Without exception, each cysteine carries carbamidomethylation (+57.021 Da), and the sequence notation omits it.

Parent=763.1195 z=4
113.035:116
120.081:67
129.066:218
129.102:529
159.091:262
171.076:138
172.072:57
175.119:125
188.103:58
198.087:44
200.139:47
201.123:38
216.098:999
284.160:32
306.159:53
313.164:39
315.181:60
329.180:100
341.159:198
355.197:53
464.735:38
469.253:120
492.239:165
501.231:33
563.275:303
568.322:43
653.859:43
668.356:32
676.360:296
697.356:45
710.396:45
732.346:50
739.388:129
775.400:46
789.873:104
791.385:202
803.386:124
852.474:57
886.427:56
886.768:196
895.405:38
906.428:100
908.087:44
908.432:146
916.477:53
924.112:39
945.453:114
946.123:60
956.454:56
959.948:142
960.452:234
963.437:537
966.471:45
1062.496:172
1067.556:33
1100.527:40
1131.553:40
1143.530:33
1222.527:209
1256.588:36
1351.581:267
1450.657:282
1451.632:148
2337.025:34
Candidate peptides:
- TNLAM(+15.99)M(+15.99)RPALPGWKVECVGDDIAWMR, probability 0.99
Modified residues: oxidation on M5 and oxidation on M6
Molecular formula: C132H209N37O38S4
Monoisotopic mass: 3048.4442 Da
Error: +1.5 ppm
Cleavages seen: 17 of 25
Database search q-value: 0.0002
Source protein: Phosphoenolpyruvate carboxykinase [GTP], mitochondrial (PCK2, Q16822)
Taxon: Homo sapiens
Stretches of unproven order: T1-N2, A4-R7, P8-L10, P11-W13
Ions assigned: 159.091 (imm(W)); 175.119 (y1); 188.103 (a2); 198.087 (b2-H2O); 216.098 (b2); 306.159 (y2); 315.181 (int WK); 329.180 (b3); 341.159 (int PGW); 469.253 (int PGWK); 492.239 (y3); 501.231 (b9-NH3^2); 563.275 (y4); 568.322 (int PGWKV); 676.360 (y5); 789.873 (y13^2); 791.385 (y6); 906.428 (y7); 945.453 (y24^3); 959.948 (y16^2); 960.452 (y16^2 13C); 963.437 (y8); 1062.496 (y9); 1100.527 (y19^2); 1131.553 (b10); 1222.527 (y10); 1351.581 (y11); 1450.657 (y12)

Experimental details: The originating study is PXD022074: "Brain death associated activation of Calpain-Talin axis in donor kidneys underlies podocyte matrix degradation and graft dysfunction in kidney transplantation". This sample is of Homo sapiens origin. The sample: run type: fraction series; material: kidney cortex biopsy, pooled; fraction: gel slice 11. Enzyme used for proteolysis: trypsin. The instrument used was Q Exactive HF.